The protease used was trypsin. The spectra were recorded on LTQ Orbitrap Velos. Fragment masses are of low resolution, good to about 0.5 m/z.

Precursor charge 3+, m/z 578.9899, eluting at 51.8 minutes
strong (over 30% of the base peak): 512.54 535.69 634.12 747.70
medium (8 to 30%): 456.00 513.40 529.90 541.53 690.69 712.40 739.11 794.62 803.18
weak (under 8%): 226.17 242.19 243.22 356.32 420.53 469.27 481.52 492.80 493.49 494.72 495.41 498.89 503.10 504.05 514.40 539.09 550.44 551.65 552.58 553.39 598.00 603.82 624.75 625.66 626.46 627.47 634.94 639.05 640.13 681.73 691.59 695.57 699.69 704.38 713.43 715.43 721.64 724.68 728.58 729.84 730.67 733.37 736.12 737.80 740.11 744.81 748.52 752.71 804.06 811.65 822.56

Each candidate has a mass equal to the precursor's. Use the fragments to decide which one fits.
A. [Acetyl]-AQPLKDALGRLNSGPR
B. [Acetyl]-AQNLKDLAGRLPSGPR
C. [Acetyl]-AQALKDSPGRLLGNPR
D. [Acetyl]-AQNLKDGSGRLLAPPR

B, which is [Acetyl]-AQNLKDLAGRLPSGPR.

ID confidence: secure, 99%
Fragment annotation: 513.40 -> y5, 626.46 -> y6, 420.53 -> y8 2+, 456.00 -> y9 2+, 512.54 -> y10 2+, 634.12 -> y12 2+, 690.69 -> y13 2+, 747.70 -> y14 2+, 811.65 -> y15 2+, 541.53 -> y15 3+, 242.19 -> b2, 356.32 -> b3, 469.27 -> b4, 712.40 -> b6, 514.40 -> y5 iso1, 627.47 -> y6 iso1, 713.43 -> b6 iso1